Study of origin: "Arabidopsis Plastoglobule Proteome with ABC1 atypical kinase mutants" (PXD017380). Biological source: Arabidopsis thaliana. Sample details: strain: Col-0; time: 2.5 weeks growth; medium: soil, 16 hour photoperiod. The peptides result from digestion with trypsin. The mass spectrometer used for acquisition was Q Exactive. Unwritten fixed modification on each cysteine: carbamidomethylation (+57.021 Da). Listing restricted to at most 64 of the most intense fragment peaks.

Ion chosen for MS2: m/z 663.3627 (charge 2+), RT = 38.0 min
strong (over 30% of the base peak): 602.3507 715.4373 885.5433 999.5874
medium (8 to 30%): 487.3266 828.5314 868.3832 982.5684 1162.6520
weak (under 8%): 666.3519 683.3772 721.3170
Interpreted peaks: 487.3266 [y5]; 602.3507 [y6]; 715.4373 [y7]; 885.5433 [y9]; 999.5874 [y10]; 1162.6520 [y11]; 982.5684 [y10-17]
Best candidate: YYNGLIDGLVAK [confident, 99%]
PTMs: none
Molecular formula: C62H96N14O18
Precursor mass error: +6.1 ppm
Explained intensity: 87%
Bond coverage: 6 of 11
Measured neutral mass: 1324.711 Da
Order not fixed by the main ion series: G4-L5, G8-K12